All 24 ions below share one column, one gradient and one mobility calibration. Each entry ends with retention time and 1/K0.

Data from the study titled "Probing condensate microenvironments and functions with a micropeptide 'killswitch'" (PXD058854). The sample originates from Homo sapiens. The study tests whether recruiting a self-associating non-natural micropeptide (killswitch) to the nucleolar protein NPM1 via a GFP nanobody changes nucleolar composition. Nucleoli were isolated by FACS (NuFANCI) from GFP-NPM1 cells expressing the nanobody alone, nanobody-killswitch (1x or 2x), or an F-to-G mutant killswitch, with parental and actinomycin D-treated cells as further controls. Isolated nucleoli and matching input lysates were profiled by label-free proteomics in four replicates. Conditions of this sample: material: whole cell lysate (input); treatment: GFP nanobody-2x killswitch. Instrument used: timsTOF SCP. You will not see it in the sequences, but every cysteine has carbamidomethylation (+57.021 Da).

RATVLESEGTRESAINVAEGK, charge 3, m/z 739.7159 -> 1/K0 1.030, RT 24.3 min
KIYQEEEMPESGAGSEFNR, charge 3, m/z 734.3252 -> 1/K0 0.991, RT 25.2 min
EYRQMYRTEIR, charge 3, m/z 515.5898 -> 1/K0 0.804, RT 17.0 min
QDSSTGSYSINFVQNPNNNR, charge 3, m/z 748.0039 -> 1/K0 0.966, RT 32.4 min
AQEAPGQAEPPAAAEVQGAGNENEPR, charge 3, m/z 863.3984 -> 1/K0 1.094, RT 23.4 min
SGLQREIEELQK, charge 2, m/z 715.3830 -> 1/K0 1.007, RT 28.8 min
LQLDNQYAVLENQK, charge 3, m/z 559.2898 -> 1/K0 0.848, RT 35.0 min
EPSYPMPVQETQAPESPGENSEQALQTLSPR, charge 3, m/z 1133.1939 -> 1/K0 1.153, RT 41.6 min
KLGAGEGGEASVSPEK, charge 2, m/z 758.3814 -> 1/K0 1.023, RT 14.2 min
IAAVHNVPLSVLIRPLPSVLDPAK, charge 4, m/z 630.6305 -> 1/K0 0.904, RT 53.9 min
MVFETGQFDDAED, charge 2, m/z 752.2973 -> 1/K0 0.987, RT 38.5 min
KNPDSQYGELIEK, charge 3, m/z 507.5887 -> 1/K0 0.726, RT 22.6 min
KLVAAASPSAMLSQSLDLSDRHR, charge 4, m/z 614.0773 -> 1/K0 0.906, RT 38.8 min
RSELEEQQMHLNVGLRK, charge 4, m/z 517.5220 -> 1/K0 0.790, RT 26.2 min
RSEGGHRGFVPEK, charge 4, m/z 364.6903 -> 1/K0 0.718, RT 11.3 min
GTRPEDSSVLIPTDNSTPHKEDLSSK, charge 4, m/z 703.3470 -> 1/K0 0.907, RT 24.0 min
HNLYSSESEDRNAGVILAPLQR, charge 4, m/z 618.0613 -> 1/K0 0.909, RT 35.4 min
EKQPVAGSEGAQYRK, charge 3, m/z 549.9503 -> 1/K0 0.873, RT 11.3 min
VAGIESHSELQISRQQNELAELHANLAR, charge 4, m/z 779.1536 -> 1/K0 1.004, RT 36.7 min
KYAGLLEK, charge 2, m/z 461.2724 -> 1/K0 0.824, RT 18.2 min
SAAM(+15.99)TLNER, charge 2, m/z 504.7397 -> 1/K0 0.832, RT 12.3 min
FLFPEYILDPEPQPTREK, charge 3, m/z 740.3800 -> 1/K0 0.966, RT 52.3 min
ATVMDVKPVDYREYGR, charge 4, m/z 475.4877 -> 1/K0 0.803, RT 28.4 min
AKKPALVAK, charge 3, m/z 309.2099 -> 1/K0 0.676, RT 11.0 min